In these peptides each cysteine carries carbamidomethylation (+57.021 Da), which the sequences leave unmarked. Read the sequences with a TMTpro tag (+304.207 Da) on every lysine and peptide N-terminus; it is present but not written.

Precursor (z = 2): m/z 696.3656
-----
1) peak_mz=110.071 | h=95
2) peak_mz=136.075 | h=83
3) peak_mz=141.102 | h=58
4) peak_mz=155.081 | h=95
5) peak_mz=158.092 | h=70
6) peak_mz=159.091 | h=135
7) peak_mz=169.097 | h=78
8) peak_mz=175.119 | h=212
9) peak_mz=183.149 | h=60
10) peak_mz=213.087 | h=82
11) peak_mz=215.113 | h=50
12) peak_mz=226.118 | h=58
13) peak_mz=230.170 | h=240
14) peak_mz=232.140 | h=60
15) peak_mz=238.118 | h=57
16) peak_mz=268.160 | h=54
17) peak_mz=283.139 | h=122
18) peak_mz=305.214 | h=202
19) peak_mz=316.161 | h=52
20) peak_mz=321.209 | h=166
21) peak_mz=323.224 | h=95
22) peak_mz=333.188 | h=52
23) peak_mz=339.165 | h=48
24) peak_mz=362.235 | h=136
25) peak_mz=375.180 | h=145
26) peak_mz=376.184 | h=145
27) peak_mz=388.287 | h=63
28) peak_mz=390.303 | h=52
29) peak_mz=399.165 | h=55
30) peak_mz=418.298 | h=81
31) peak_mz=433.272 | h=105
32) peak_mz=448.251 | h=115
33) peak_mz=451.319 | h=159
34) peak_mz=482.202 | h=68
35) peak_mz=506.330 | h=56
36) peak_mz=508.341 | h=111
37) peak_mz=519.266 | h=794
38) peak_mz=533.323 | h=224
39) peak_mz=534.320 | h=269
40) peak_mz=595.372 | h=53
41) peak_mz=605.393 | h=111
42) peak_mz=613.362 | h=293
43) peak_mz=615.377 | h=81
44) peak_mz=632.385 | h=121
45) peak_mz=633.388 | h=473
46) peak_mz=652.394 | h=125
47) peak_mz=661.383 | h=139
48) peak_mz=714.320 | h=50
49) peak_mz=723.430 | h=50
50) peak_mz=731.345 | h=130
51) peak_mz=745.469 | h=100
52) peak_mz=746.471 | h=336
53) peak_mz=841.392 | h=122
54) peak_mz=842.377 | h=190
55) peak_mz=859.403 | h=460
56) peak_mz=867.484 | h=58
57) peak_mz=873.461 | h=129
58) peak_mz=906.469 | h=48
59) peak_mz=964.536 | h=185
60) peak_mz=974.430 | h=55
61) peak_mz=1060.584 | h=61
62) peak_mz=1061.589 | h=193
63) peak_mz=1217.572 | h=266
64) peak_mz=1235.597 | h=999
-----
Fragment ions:
175.12: y1
232.14: y2
333.19: y3
519.27: y4
731.35: y6
859.40: y7
974.43: y8
418.30: b1
533.32: b2
661.38: b3
873.46: b5
158.09: y1-NH3
215.11: y2-NH3
316.16: y3-NH3
714.32: y6-NH3
841.39: y7-H2O
842.38: y7-NH3
390.30: a1
633.39: a3
399.17: int. PDW
159.09: W immonium
305.21: tag ion
Hits:
#1 LDQPDWTGR - 99%
Elemental formula: C55[13C]7H95N15[15N]2O19 | Monoisotopic mass: 1390.7166 Da | Matched intensity: 39% | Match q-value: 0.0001 | Neutral mass: 1390.717 Da | Order not fixed by the main ion series: P4-D5
Probably mixed in: GATVLPANPPGSAGSGK, charge 3, m/z 697.07; its peaks: b2 433.27, y1 451.32, y2 508.34, b3 534.32, y3 595.37, y4 652.39, y5 723.43, b5 746.47, y7 867.48, y8 964.54, y9 1061.59

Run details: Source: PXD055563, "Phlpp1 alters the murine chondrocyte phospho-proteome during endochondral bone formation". The sample comes from Mus musculus. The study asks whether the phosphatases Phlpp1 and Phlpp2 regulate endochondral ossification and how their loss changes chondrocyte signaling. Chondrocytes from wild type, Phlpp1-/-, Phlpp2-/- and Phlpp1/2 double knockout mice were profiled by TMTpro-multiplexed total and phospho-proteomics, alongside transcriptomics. Recorded for this sample: material: chondrocytes; extract: total protein (unenriched); fraction: 10. Peptides were generated by digestion with trypsin. The instrument used was Orbitrap Fusion Lumos.